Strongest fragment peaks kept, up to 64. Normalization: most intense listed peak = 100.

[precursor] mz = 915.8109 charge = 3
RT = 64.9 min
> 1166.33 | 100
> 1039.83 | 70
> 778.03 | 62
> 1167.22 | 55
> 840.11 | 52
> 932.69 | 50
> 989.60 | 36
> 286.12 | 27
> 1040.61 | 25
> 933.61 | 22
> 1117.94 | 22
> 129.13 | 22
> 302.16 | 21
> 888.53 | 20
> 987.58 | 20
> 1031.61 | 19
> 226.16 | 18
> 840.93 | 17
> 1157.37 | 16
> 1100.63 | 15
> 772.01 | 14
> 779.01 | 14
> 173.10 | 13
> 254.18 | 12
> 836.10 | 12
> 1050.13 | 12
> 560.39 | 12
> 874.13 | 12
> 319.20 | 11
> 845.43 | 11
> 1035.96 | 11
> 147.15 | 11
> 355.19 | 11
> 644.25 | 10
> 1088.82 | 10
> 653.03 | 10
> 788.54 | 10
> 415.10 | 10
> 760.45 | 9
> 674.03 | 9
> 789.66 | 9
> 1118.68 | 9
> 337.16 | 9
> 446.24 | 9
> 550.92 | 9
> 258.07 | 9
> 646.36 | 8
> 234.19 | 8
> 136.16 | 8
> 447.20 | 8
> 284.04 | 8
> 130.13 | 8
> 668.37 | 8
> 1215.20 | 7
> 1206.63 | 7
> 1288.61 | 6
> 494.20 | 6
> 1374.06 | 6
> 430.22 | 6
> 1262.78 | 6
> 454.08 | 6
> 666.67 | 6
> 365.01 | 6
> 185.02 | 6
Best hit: [Acetyl]-AGDEPGVTLGQPHLSRQDLATLNVSK
Estimated probability: 99%
Molecular formula: C117H193N35O41
Theoretical neutral mass: 2744.4093 Da
Precursor error: +0.6 ppm
Peak assignments:
> 1166.33 | 100 <y22 2+>
> 1039.83 | 70 <y19 2+>
> 778.03 | 62 <y22 3+>
> 1167.22 | 55 <n/a>
> 840.11 | 52 <y15 2+>
> 932.69 | 50 <y17 2+>
> 989.60 | 36 <n/a>
> 286.12 | 27 <b3>
> 1040.61 | 25 <n/a>
> 933.61 | 22 <n/a>
> 1117.94 | 22 <y21 2+>
> 129.13 | 22 <y1-H2O>
> 302.16 | 21 <n/a>
> 888.53 | 20 <n/a>
> 987.58 | 20 <n/a>
> 1031.61 | 19 <n/a>
> 226.16 | 18 <n/a>
> 840.93 | 17 <n/a>
> 1157.37 | 16 <y22-H2O 2+>
> 1100.63 | 15 <n/a>
> 772.01 | 14 <n/a>
> 779.01 | 14 <n/a>
> 173.10 | 13 <n/a>
> 254.18 | 12 <n/a>
> 836.10 | 12 <n/a>
> 1050.13 | 12 <n/a>
> 560.39 | 12 <y5>
> 874.13 | 12 <n/a>
> 319.20 | 11 <n/a>
> 845.43 | 11 <y8>
> 1035.96 | 11 <n/a>
> 147.15 | 11 <y1>
> 355.19 | 11 <n/a>
> 644.25 | 10 <n/a>
> 1088.82 | 10 <y10 or y20 2+>
> 653.03 | 10 <n/a>
> 788.54 | 10 <n/a>
> 415.10 | 10 <b4>
> 760.45 | 9 <n/a>
> 674.03 | 9 <n/a>
> 789.66 | 9 <n/a>
> 1118.68 | 9 <n/a>
> 337.16 | 9 <n/a>
> 446.24 | 9 <n/a>
> 550.92 | 9 <n/a>
> 258.07 | 9 <a3>
> 646.36 | 8 <n/a>
> 234.19 | 8 <y2>
> 136.16 | 8 <n/a>
> 447.20 | 8 <n/a>
> 284.04 | 8 <n/a>
> 130.13 | 8 <n/a>
> 668.37 | 8 <b7>
> 1215.20 | 7 <n/a>
> 1206.63 | 7 <n/a>
> 1288.61 | 6 <y24 2+>
> 494.20 | 6 <b5-H2O>
> 1374.06 | 6 <n/a>
> 430.22 | 6 <y4-NH3>
> 1262.78 | 6 <n/a>
> 454.08 | 6 <n/a>
> 666.67 | 6 <n/a>
> 365.01 | 6 <n/a>
> 185.02 | 6 <n/a>

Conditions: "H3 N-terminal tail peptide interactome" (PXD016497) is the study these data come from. The biological material was derived from Xenopus laevis. The sample: material: egg extract; extract: biotinylated H3.3 N-terminal tail peptide pull-down, streptavidin beads. The peptides result from digestion with trypsin. Instrument: Orbitrap Fusion, HCD. Expect fragment mass errors of up to 0.5 m/z.